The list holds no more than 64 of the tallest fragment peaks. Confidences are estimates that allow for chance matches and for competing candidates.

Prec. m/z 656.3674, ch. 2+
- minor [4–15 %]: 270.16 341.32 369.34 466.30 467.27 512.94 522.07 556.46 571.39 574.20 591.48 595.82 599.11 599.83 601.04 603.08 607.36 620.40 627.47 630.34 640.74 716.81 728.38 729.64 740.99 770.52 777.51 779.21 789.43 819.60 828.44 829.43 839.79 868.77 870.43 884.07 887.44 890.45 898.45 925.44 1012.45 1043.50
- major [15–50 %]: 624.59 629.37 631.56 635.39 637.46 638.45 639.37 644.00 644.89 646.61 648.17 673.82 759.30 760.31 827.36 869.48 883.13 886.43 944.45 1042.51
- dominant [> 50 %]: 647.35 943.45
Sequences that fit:
1. LGVVGGTVYFTAK (very high, 99%)
Monoisotopic mass: 1310.7234 Da
Precursor error: -2.4 ppm
Backbone bonds with an ion: 9 of 12
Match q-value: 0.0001
Observed mass: 1310.720 Da
Interpreted peaks: 270.16: b3+, 341.32: a4+, 369.34: b4+, 466.30: y4+, 556.46: a7+, 571.39: y11++, 599.83: y12++, 629.37: y5+, 647.35: parent-H2O++, 728.38: y6+, 829.43: y7+, 886.43: y8+, 887.44: y8+ isotope, 925.44: y9-H2O+, 943.45: y9+, 944.45: y9+ isotope, 1042.51: y10+, 1043.50: y10+ isotope

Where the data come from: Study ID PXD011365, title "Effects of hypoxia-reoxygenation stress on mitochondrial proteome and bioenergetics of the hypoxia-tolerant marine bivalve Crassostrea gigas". Species sampled: Magallana gigas. Sample conditions: material: gill mitochondria; extract: phosphoprotein-enriched mitochondrial proteins. Digestion enzyme: trypsin. Fragments were measured at unit resolution, so match them within 0.5 m/z.